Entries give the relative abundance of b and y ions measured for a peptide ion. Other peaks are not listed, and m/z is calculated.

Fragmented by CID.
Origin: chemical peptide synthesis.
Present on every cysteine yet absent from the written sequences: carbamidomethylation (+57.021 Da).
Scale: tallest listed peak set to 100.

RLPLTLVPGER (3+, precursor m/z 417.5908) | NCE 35
135.5999 1% <b2++>
152.5844 1% <y2++>
175.1190 1% <y1+>
181.0951 1% <y3++>
184.1263 1% <b3++>
229.6215 35% <y4++>
240.6683 1% <b4++>
270.1924 1% <b2+>
279.1557 5% <y5++>
347.7342 22% <b6++>
361.1830 5% <y3+>
367.2452 1% <b3+>
386.2216 1% <y7++>
442.7636 1% <y8++>
445.7947 3% <b8++>
458.2358 100% <y4+>
474.3055 1% <b9++>
480.3293 1% <b4+>
491.2900 1% <y9++>
538.8268 1% <b10++>
557.3042 6% <y5+>
581.3770 3% <b5+>
670.3882 1% <y6+>
694.4610 29% <b6+>
771.4359 1% <y7+>
793.5294 11% <b7+>

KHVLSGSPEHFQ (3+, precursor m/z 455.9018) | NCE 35
147.0764 10% <y1+>
183.1184 2% <b3++>
216.1055 1% <y3++>
239.6604 5% <b4++>
266.1612 4% <b2+>
283.1765 5% <b5++>
294.1448 10% <y2+>
311.6872 4% <b6++>
329.1532 100% <y5++>
355.2032 38% <b7++>
365.2296 10% <b3+>
372.6692 9% <y6++>
401.1799 8% <y7++>
403.7296 4% <b8++>
431.2037 5% <y3+>
444.6960 36% <y8++>
468.2509 1% <b9++>
478.3136 13% <b4+>
501.2380 6% <y9++>
536.7803 11% <b10++>
550.7722 3% <y10++>
560.2463 7% <y4+>
565.3456 10% <b5+>
610.3146 63% <b11++>
619.3016 40% <y11++>
622.3671 8% <b6+>
657.2991 76% <y5+>
709.3992 26% <b7+>
744.3311 3% <y6+>
801.3526 4% <y7+>
806.4519 1% <b8+>
888.3846 4% <y8+>
935.4945 1% <b9+>
1001.4687 1% <y9+>
1072.5535 1% <b10+>

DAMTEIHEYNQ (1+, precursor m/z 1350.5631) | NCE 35
419.1595 1% <b4+>
424.1827 1% <y3+>
548.2021 3% <b5+>
553.2253 1% <y4+>
661.2861 6% <b6+>
690.2842 40% <y5+>
798.3451 41% <b7+>
803.3682 16% <y6+>
927.3876 100% <b8+>
932.4108 4% <y7+>
1033.4585 8% <y8+>
1090.4509 89% <b9+>
1164.4990 7% <y9+>
1204.4939 71% <b10+>
1235.5361 26% <y10+>

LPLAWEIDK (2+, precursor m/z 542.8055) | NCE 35
211.1441 8% <b2+>
262.1397 2% <y2+>
324.2282 3% <b3+>
345.6765 1% <y5++>
375.2238 3% <y3+>
381.1951 1% <y6++>
395.2653 5% <b4+>
437.7371 4% <y7++>
486.2635 100% <y8++>
504.2664 4% <y4+>
581.3446 1% <b5+>
690.3457 19% <y5+>
710.3872 3% <b6+>
761.3828 21% <y6+>
823.4713 2% <b7+>
874.4669 26% <y7+>
938.4982 3% <b8+>
971.5197 8% <y8+>

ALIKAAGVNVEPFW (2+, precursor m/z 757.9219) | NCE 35
205.0972 1% <y1+>
298.2125 1% <b3+>
313.2052 1% <b7++>
352.1656 14% <y2+>
362.7394 1% <b8++>
419.7609 1% <b9++>
426.3075 1% <b4+>
449.2183 73% <y3+>
469.2951 1% <b10++>
497.3446 4% <b5+>
533.8164 1% <b11++>
568.3817 18% <b6+>
578.2609 22% <y4+>
582.3428 2% <b12++>
609.3193 1% <y11++>
625.4032 6% <b7+>
655.8770 12% <b13++>
665.8613 5% <y12++>
677.3293 4% <y5+>
722.4034 1% <y13++>
724.4716 87% <b8+>
791.3723 70% <y6+>
838.5145 8% <b9+>
890.4407 5% <y7+>
937.5829 35% <b10+>
947.4622 18% <y8+>
1018.4993 6% <y9+>
1066.6255 100% <b11+>
1089.5364 6% <y10+>
1163.6783 1% <b12+>
1217.6313 3% <y11+>
1310.7467 6% <b13+>
1330.7155 1% <y12+>

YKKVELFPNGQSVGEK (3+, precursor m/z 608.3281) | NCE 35
260.1423 1% <y5++>
260.1681 1% <b4++>
276.1554 1% <y2+>
292.1656 4% <b2+>
324.6894 1% <b5++>
333.1768 4% <y3+>
381.2314 2% <b6++>
409.7038 1% <y8++>
420.2605 2% <b3+>
432.2453 19% <y4+>
454.7657 42% <b7++>
458.2302 100% <y9++>
503.2920 9% <b8++>
519.2773 13% <y5+>
519.3289 13% <b4+>
531.7643 34% <y10++>
560.3135 24% <b9++>
588.3064 9% <y11++>
647.3359 7% <y6+>
648.3715 5% <b5+>
652.8277 4% <y12++>
652.8535 4% <b11++>
696.3695 4% <b12++>
702.3619 4% <y13++>
704.3574 24% <y7+>
761.4556 16% <b6+>
766.4094 24% <y14++>
774.4145 4% <b14++>
818.4003 17% <y8+>
830.4568 8% <y15++>
838.9358 11% <b15++>
908.5240 57% <b7+>
915.4531 55% <y9+>
1005.5768 1% <b8+>
1062.5215 2% <y10+>
1119.6198 1% <b9+>
1175.6055 1% <y11+>
1176.6411 1% <b10+>
1304.6481 1% <y12+>
1304.6997 1% <b11+>
1391.7318 1% <b12+>

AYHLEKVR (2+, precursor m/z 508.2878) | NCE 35
175.1190 3% <y1+>
235.1077 1% <b2+>
243.1290 1% <b4++>
266.1661 1% <y4++>
274.1874 3% <y2+>
322.7081 1% <y5++>
372.1666 18% <b3+>
391.2376 100% <y6++>
402.2823 10% <y3+>
421.2320 1% <b7++>
472.7693 11% <y7++>
485.2507 8% <b4+>
531.3250 20% <y4+>
614.2933 7% <b5+>
644.4090 35% <y5+>
742.3882 3% <b6+>
781.4679 9% <y6+>
841.4567 4% <b7+>
944.5312 1% <y7+>

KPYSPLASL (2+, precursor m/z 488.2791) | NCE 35
219.1339 53% <y2+>
226.1550 3% <b2+>
238.6288 1% <b4++>
287.1552 1% <b5++>
290.1711 9% <y3+>
343.6972 1% <b6++>
379.2158 6% <b7++>
389.2183 7% <b3+>
403.2551 1% <y4+>
422.7318 50% <b8++>
476.2504 15% <b4+>
500.3079 13% <y5+>
573.3031 1% <b5+>
587.3399 6% <y6+>
686.3872 25% <b6+>
750.4033 3% <y7+>
757.4243 100% <b7+>
844.4564 42% <b8+>
847.4560 1% <y8+>

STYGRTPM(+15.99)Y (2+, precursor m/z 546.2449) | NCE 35
182.0812 2% <y1+>
189.0870 8% <b2+>
283.1401 1% <b5++>
329.1166 1% <y2+>
333.6639 1% <b6++>
342.1627 1% <y5++>
352.1503 2% <b3+>
370.6734 1% <y6++>
382.1903 1% <b7++>
409.1718 2% <b4+>
426.1693 19% <y3+>
452.2051 100% <y7++>
455.7080 32% <b8++>
502.7289 5% <y8++>
527.2170 7% <y4+>
565.2729 8% <b5+>
666.3206 19% <b6+>
683.3181 4% <y5+>
740.3396 32% <y6+>
763.3734 1% <b7+>
903.4029 35% <y7+>
910.4088 5% <b8+>
1004.4506 1% <y8+>

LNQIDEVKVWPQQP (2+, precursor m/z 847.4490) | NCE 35
228.1343 1% <b2+>
244.1292 1% <y2+>
356.1928 3% <b3+>
372.1878 1% <y3+>
469.2405 49% <y4+>
469.2769 49% <b4+>
470.7585 1% <b8++>
491.2794 1% <y8++>
584.3038 2% <b5+>
613.3142 1% <y10++>
613.3324 1% <b10++>
655.3198 23% <y5+>
661.8588 1% <b11++>
713.3464 3% <b6+>
725.8881 3% <b12++>
733.8856 3% <y12++>
754.3882 3% <y6+>
789.9174 55% <b13++>
812.4149 13% <b7+>
882.4832 18% <y7+>
940.5098 3% <b8+>
981.5516 5% <y8+>
1039.5782 27% <b9+>
1110.5942 5% <y9+>
1225.6212 100% <y10+>
1225.6576 100% <b10+>
1322.7103 1% <b11+>
1338.7052 2% <y11+>
1450.7689 7% <b12+>
1466.7638 1% <y12+>
1578.8275 1% <b13+>
1580.8068 1% <y13+>

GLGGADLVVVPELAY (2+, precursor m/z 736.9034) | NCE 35
228.1343 1% <b3+>
253.1183 3% <y2+>
285.1557 1% <b4+>
356.1928 1% <b5+>
366.2024 1% <y3+>
471.2198 1% <b6+>
495.2449 1% <y4+>
584.3038 6% <b7+>
592.2977 100% <y5+>
683.3723 14% <b8+>
691.3661 52% <y6+>
782.4407 52% <b9+>
790.4345 15% <y7+>
881.5091 98% <b10+>
889.5029 7% <y8+>
978.5618 1% <b11+>
1002.5870 1% <y9+>
1107.6045 6% <b12+>
1117.6140 2% <y10+>
1188.6511 1% <y11+>
1220.6885 9% <b13+>
1245.6725 1% <y12+>
1291.7256 10% <b14+>
1302.6940 1% <y13+>

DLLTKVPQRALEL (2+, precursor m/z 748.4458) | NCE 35
229.1183 2% <b2+>
261.1445 1% <y2+>
342.2024 5% <b3+>
365.2163 1% <y6++>
374.2286 1% <y3+>
384.2367 1% <b7++>
413.7427 1% <y7++>
443.2500 13% <b4+>
445.2657 1% <y4+>
463.2769 1% <y8++>
526.3166 2% <b9++>
527.3244 3% <y9++>
561.8351 1% <b10++>
571.3450 5% <b5+>
577.8482 7% <y10++>
601.3668 2% <y5+>
618.3771 7% <b11++>
634.3903 8% <y11++>
670.4134 36% <b6+>
682.8984 25% <b12++>
690.9323 15% <y12++>
729.4254 2% <y6+>
767.4662 1% <b7+>
826.4781 100% <y7+>
895.5247 1% <b8+>
925.5466 37% <y8+>
1051.6259 1% <b9+>
1053.6415 11% <y9+>
1122.6630 1% <b10+>
1154.6892 7% <y10+>
1235.7471 2% <b11+>
1267.7732 1% <y11+>
1364.7897 1% <b12+>

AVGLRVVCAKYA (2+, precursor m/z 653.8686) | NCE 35
228.1343 1% <b3+>
253.1183 7% <y2+>
341.2183 1% <b4+>
381.2133 3% <y3+>
405.7126 1% <y7++>
428.2471 1% <b8++>
452.2504 3% <y4+>
463.7657 1% <b9++>
483.7631 1% <y8++>
497.3195 3% <b5+>
527.8131 10% <b10++>
540.3051 1% <y9++>
568.8159 3% <y10++>
596.3879 3% <b6+>
609.3448 100% <b11++>
612.2810 5% <y5+>
618.3501 5% <y11++>
695.4563 19% <b7+>
711.3494 1% <y6+>
810.4178 1% <y7+>
855.4869 11% <b8+>
926.5240 37% <b9+>
966.5189 1% <y8+>
1054.6190 18% <b10+>
1136.6245 1% <y10+>

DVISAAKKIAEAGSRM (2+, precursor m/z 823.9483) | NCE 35
306.1594 1% <y2+>
328.1867 3% <b3+>
393.1915 1% <y3+>
407.2451 1% <b8++>
415.2187 2% <b4+>
450.2129 6% <y4+>
463.7871 1% <b9++>
481.7580 1% <y9++>
486.2558 7% <b5+>
499.3057 1% <b10++>
521.2501 26% <y5+>
545.8055 3% <y10++>
557.2930 8% <b6+>
581.3240 5% <y11++>
599.3455 13% <b12++>
616.8427 5% <y12++>
627.8563 9% <b13++>
650.2927 14% <y6+>
660.3586 18% <y13++>
671.3723 1% <b14++>
685.3879 4% <b7+>
716.9007 20% <y14++>
721.3298 36% <y7+>
749.4229 100% <b15++>
766.4349 49% <y15++>
813.4828 9% <b8+>
834.4138 39% <y8+>
926.5670 13% <b9+>
962.5088 59% <y9+>
997.6041 8% <b10+>
1090.6038 25% <y10+>
1126.6466 12% <b11+>
1161.6409 23% <y11+>
1197.6837 4% <b12+>
1232.6780 8% <y12+>
1254.7052 10% <b13+>
1319.7100 11% <y13+>
1341.7373 1% <b14+>
1432.7941 2% <y14+>
1497.8384 1% <b15+>